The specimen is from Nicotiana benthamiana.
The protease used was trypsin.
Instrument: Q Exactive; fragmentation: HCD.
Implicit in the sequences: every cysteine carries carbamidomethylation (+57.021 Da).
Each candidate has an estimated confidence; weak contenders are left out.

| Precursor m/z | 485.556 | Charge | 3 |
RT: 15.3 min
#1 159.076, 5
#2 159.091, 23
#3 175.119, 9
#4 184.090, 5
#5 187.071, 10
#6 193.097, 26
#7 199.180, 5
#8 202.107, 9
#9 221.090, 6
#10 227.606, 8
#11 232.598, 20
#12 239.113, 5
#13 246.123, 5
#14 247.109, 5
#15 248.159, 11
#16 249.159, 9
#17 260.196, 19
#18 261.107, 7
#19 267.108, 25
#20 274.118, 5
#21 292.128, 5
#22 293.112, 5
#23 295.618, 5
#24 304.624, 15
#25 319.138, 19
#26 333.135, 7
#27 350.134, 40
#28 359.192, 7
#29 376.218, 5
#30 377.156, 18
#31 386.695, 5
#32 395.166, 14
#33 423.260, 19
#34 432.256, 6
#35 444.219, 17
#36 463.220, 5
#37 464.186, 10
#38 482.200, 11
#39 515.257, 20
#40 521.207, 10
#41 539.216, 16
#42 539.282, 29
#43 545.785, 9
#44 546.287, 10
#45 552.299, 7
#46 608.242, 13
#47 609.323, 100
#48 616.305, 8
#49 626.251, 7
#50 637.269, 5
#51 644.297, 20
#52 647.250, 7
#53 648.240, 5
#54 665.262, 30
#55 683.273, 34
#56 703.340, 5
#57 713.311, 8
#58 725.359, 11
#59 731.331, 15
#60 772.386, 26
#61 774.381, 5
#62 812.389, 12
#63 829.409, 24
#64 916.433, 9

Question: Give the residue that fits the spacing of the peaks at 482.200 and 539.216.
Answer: Observed difference: 57.016. Matching residue: glycine (G). Residue mass: 57.021.

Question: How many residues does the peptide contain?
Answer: Number of residues: 13.

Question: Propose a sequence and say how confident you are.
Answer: HEQSGSGYGEYIK
Match probability: 99%
Other contenders: none found

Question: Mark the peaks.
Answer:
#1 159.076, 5 internal-GE-CO
#2 159.091, 23 ?
#3 175.119, 9 ?
#4 184.090, 5 ?
#5 187.071, 10 internal-GE
#6 193.097, 26 internal-GY-CO
#7 199.180, 5 ?
#8 202.107, 9 ?
#9 221.090, 6 internal-GY
#10 227.606, 8 ?
#11 232.598, 20 b4-H2O^2
#12 239.113, 5 a2
#13 246.123, 5 ?
#14 247.109, 5 ?
#15 248.159, 11 ?
#16 249.159, 9 ?
#17 260.196, 19 y2
#18 261.107, 7 b5-H2O^2
#19 267.108, 25 b2
#20 274.118, 5 ?
#21 292.128, 5 ?
#22 293.112, 5 internal-EY
#23 295.618, 5 ?
#24 304.624, 15 b6-H2O^2
#25 319.138, 19 ?
#26 333.135, 7 b7-H2O^2
#27 350.134, 40 internal-YGE
#28 359.192, 7 ?
#29 376.218, 5 ?
#30 377.156, 18 b3-H2O
#31 386.695, 5 y6^2
#32 395.166, 14 b3
#33 423.260, 19 y3
#34 432.256, 6 ?
#35 444.219, 17 ?
#36 463.220, 5 internal-GEYI
#37 464.186, 10 b4-H2O
#38 482.200, 11 b4
#39 515.257, 20 ?
#40 521.207, 10 b5-H2O
#41 539.216, 16 b5
#42 539.282, 29 ?
#43 545.785, 9 ?
#44 546.287, 10 ?
#45 552.299, 7 y4
#46 608.242, 13 b6-H2O
#47 609.323, 100 y5
#48 616.305, 8 ?
#49 626.251, 7 b6
#50 637.269, 5 ?
#51 644.297, 20 ?
#52 647.250, 7 ?
#53 648.240, 5 ?
#54 665.262, 30 b7-H2O
#55 683.273, 34 b7
#56 703.340, 5 ?
#57 713.311, 8 ?
#58 725.359, 11 ?
#59 731.331, 15 ?
#60 772.386, 26 y6
#61 774.381, 5 ?
#62 812.389, 12 ?
#63 829.409, 24 y7
#64 916.433, 9 y8

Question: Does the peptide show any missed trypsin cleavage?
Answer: Count: 0.

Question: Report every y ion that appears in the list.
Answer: y2, y3, y4, y5, y6, y7 and y8.

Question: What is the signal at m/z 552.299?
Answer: At m/z 552.299 the ion is y4, which denotes the last 4 residues (EYIK), charge 1+.